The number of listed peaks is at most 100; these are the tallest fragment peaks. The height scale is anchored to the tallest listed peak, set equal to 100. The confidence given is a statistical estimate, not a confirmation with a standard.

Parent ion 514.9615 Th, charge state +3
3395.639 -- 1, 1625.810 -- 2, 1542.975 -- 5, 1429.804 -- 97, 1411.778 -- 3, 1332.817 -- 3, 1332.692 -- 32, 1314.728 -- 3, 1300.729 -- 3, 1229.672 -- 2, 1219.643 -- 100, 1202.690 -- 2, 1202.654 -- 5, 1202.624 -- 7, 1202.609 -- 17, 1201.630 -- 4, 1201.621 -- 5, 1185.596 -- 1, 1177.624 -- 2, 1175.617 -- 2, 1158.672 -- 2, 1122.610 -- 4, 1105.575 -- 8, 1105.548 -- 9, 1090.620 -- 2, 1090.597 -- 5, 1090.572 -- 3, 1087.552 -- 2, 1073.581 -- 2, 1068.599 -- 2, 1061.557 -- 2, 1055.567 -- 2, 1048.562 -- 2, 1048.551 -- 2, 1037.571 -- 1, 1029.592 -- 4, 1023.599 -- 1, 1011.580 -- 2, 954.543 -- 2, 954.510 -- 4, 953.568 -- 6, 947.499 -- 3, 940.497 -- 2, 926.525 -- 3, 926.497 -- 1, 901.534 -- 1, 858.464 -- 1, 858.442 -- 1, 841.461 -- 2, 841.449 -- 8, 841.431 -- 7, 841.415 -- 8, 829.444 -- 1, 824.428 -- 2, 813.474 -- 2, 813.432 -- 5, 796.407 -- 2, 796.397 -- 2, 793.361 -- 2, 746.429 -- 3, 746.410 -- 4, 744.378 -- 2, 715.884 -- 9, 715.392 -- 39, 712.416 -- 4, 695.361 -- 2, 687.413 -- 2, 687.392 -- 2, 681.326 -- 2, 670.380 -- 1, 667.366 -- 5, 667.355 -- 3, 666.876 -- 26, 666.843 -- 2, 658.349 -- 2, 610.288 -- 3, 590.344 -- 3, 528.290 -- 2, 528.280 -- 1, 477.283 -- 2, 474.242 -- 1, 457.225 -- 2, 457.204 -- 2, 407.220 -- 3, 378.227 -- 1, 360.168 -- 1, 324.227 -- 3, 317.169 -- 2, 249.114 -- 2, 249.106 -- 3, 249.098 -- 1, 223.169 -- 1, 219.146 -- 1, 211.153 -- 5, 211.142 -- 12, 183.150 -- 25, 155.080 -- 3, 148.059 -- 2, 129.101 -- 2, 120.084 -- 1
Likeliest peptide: LPLPGYRVREITE (high)
Modifications: none | Calculated mass: 1541.8566 Da | Error: +3.9 ppm | Matched intensity: 67% | Backbone bonds with an ion: 7 of 12 | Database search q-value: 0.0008 | Taxon: Homo sapiens
Fragment matches: y1 148.059, int(PG) 155.080, a2 183.150, b2 211.142, y2 249.106, b3 324.227, y10+++ 407.220, int(PGYR) 474.242, int(PLPGY) 528.280, y11-NH3++ 658.349, y11++ 666.876, y11++ iso1 667.366, y12++ 715.392, y12++ iso1 715.884, y6 746.410, y8-NH3 1048.551, y9-NH3 1105.575, y9 1122.610, y10-H2O 1201.630, y10-NH3 1202.609, y10 1219.643, y11-H2O 1314.728, y11 1332.692, y12-H2O 1411.778, y12 1429.804

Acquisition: The sample was prepared from Homo sapiens. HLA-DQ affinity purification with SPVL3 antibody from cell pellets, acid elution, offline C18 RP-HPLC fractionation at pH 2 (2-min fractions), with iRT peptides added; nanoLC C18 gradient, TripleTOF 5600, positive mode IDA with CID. Experimental condition: run type: fraction series; strain: IHW09100; material: HLA-homozygous B lymphoblastoid cells; medium: RPMI with 15% fetal bovine serum and sodium pyruvate; extract: HLA-DQ-bound peptides (SPVL3 antibody affinity eluate); fraction: RP-HPLC fraction 21. Protease treatment was omitted before the peptides were measured. Instrument of acquisition: TripleTOF 5600.